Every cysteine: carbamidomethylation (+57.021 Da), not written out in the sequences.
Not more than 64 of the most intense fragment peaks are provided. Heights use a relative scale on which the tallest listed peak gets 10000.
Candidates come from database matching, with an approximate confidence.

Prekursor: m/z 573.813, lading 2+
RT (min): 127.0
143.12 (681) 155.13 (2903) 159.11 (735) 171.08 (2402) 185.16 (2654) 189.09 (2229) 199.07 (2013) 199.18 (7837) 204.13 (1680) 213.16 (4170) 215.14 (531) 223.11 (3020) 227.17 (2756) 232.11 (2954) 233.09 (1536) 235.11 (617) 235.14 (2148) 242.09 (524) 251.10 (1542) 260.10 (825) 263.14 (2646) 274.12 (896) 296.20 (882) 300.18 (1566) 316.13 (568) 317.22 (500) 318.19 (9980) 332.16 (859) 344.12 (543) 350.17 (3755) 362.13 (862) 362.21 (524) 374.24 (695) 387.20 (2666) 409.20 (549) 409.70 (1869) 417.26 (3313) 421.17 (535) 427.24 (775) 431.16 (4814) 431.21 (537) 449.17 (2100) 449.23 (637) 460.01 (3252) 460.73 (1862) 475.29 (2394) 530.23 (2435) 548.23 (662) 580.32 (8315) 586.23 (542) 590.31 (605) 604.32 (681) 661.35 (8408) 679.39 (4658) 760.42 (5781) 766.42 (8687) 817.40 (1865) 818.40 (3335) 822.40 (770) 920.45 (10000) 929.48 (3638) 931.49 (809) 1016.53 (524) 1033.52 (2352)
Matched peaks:
* 204.13 = y2 +GK
* 317.22 = y3 +L
* 374.24 = y4 +G
* 475.29 = y5 +T
* 604.32 = y6 +E
* 661.35 = y7 +G
* 760.42 = y8 +V
* 920.45 = y9 +C
* 460.73 = y9++
* 1033.52 = y10 +L
* 227.17 = b2 +IL
* 387.20 = b3 +C
* 199.18 = a2
Interpretation: ILCVGETGLGK (prob. 50%) or ILCVGETGIGK (prob. 50%)
Mass alone cannot separate the I and L versions.
Neutral mass: 1145.611 Da

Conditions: The specimen is from Homo sapiens. Conditions of this sample: strain: U2OS; material: whole cell lysate; method: SILAC (light vs heavy arginine), Q Exactive Top10 DDA. Ions fragmented via HCD.